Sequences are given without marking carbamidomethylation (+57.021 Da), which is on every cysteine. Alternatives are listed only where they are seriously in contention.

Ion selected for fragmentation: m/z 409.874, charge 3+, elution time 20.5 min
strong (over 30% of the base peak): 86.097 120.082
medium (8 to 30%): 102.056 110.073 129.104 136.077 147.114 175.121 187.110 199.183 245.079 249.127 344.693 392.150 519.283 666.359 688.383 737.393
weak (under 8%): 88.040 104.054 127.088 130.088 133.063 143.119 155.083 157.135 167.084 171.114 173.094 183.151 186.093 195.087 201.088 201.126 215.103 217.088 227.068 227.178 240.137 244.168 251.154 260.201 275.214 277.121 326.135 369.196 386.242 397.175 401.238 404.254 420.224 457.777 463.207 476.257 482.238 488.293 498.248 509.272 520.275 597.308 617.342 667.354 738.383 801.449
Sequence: FEDVAFDEKK
Estimated confidence: 99%
Alternatives: none
Modifications: none
Calculated mass: 1226.5819 Da
Bond coverage: 8 of 9
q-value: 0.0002
Protein: Protein disulfide-isomerase (P4HB, P07237)
Protein's organism: Homo sapiens
Neutral mass: 1226.600 Da
Specificity: one end was not made by the enzyme
Residues the ladder does not order: F1-E2
Labelled peaks:
- immonium D, 88.040
- immonium E, 102.056
- immonium F, 120.082
- y1-H2O, 129.104
- y1-NH3, 130.088
- y1, 147.114
- a2, 249.127
- y2, 275.214
- b2, 277.121
- y6++, 369.196
- y3-H2O, 386.242
- b3, 392.150
- y3, 404.254
- y4, 519.283
- y5, 666.359
- y6, 737.393

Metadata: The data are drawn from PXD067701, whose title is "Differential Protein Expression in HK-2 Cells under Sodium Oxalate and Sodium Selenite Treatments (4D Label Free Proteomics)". Sample from Homo sapiens. Digestion enzyme: trypsin. The mass spectrometer used was Q Exactive, with HCD as the fragmentation method.